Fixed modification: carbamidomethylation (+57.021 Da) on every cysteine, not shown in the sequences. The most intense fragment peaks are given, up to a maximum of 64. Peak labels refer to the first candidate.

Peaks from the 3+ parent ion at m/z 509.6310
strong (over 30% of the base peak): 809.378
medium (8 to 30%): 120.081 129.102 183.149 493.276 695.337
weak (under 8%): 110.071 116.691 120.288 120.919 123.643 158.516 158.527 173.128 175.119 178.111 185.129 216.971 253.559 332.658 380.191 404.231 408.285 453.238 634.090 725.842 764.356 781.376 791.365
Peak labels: [(129.102, "b2++"), (175.119, "y1+"), (493.276, "y9++")]
Ranked matches:
  KKDLGRPVSTQAAR - toss-up, 60%

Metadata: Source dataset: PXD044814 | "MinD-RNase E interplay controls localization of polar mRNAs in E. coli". The sample was taken from Escherichia coli. Recorded for this sample: strain: chi1488 (minicell-producing); material: minicells (cell poles); extract: anti-GFP pull-down of MS2-GFP-bound RNA, on-bead tryptic digest. Enzyme used for proteolysis: trypsin. The instrument was Q Exactive Plus. These are deconvoluted peaks, so an ion of higher charge, the precursor included, can appear at its 1+ m/z.